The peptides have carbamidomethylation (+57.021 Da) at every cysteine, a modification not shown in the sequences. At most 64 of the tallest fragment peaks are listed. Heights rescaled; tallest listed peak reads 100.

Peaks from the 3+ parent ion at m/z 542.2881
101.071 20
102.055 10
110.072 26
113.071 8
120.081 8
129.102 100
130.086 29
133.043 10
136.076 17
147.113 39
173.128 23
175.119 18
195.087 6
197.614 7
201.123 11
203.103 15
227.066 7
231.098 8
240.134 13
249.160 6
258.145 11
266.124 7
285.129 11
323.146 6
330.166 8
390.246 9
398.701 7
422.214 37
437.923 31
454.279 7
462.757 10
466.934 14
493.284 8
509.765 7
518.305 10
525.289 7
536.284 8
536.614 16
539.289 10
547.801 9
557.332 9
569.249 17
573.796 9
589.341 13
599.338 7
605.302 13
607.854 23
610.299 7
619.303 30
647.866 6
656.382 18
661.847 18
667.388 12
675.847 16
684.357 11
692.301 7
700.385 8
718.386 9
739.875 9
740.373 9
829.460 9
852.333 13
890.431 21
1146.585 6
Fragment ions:
101.071 imm. Q
129.102 y1-H2O
130.086 y1-NH3
133.043 imm. C(cam)
147.113 y1
227.066 b2
258.145 y2-NH3
398.701 b7 2+
437.923 y11 3+
466.934 y12 3+
493.284 y8 2+
536.284 prec-H2O 3+
536.614 prec-NH3 3+
539.289 b10 2+
557.332 y9 2+
599.338 y10-NH3 2+
607.854 y10 2+
610.299 b11-H2O 2+
619.303 b11 2+
647.866 y11-NH3 2+
656.382 y11 2+
675.847 b12 2+
739.875 b13 2+
740.373 b13 2+ iso1
829.460 y7
What it could be:
1. (pyro)-QDSPTKRPALCIQK [confident, 99%]
Mods: cyclisation to pyroglutamate on the N-terminus | Elemental formula: C69H117N21O22S | Explained intensity: 50% | Bond coverage: 10 of 13 | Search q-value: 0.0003 | Source protein: Small G protein signaling modulator 1 (SGSM1, Q2NKQ1) | Position in protein: 213-226 | Organism: Homo sapiens | Observed mass: 1623.842 Da

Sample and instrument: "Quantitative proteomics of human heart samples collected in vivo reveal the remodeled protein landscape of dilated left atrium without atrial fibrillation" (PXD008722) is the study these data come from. organism=Homo sapiens. Sample conditions: material: right atrium biopsy; clinical group: mitral valve regurgitation; fraction: 10. Enzymatic digestion was performed using trypsin. Fragment spectra were generated by HCD and measured on Q Exactive.